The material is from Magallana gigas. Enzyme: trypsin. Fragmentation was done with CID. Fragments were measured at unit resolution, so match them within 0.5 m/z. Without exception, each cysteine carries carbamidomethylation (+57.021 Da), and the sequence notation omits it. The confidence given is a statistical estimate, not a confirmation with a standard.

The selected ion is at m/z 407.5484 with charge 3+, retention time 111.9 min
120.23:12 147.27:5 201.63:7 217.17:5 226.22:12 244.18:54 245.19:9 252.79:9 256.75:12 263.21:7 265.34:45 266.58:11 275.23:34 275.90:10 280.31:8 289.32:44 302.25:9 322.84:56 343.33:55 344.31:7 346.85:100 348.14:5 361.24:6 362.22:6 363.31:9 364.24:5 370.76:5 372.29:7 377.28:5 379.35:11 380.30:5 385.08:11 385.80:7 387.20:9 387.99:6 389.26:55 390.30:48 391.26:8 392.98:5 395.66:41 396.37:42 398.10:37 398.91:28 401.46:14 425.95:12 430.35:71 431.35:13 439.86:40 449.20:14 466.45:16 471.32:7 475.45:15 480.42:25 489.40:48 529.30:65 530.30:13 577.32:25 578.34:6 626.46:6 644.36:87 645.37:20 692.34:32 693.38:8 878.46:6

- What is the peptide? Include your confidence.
  DKSVFDWVPK (prob. 0.99)

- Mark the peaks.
  147.27 (y1); 343.33 (y3); 529.30 (y4); 265.34 (y4^2); 644.36 (y5); 322.84 (y5^2); 396.37 (y6^2); 430.35 (b4); 577.32 (b5); 289.32 (b5^2); 692.34 (b6); 346.85 (b6^2); 878.46 (b7); 439.86 (b7^2); 387.20 (y6-18^2); 280.31 (b5-18^2); 226.22 (y2-18 or b2-18); 244.18 (y2 or b2); 480.42 (b8-18^2 or y8-18^2); 489.40 (y8^2 or b8^2); 120.23 (imm(F)); 431.35 (b4 iso1); 530.30 (y4 iso1); 578.34 (b5 iso1); 645.37 (y5 iso1); 693.38 (b6 iso1)

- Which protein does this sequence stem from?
  GPR158/179 extracellular domain-containing protein (CGI_10023194, K1QCR0), residues 23 to 32 (shared; other genes: 1).

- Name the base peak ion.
  The peak at m/z 346.85 is the ion b6^2, which here means the first 6 residues (DKSVFD), charge 2+.